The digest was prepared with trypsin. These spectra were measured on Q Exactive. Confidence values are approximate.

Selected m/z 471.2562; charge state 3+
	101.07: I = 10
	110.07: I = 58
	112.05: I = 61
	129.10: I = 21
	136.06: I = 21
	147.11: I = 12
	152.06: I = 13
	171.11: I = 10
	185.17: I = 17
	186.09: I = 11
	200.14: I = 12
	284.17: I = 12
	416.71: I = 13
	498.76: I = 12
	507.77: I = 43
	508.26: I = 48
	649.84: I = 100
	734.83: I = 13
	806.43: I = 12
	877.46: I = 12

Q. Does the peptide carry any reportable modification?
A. No.

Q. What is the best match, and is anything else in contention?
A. IGQVHAANISHHK
Estimated confidence: 99%
Other candidates: none

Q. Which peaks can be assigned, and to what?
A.
101.07  imm(Q)
110.07  imm(H)
129.10  y1-H2O
147.11  y1
171.11  b2
186.09  internal GQ
284.17  y2
498.76  y9-H2O^2
507.77  y9^2
508.26  y4
649.84  y12^2
806.43  y7
877.46  y8

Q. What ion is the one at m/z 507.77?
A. Peak at m/z 507.77, assigned y9^2: the last 9 residues (HAANISHHK), charge 2+.

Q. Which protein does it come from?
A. Inositol 2-dehydrogenase (iolG, A0A6L9JH77), residues 12 to 24.

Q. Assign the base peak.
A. At m/z 649.84 the ion is y12^2, which denotes the last 12 residues (GQVHAANISHHK), charge 2+.

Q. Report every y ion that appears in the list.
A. y1, y2, y4, y7, y8, y9 and y12.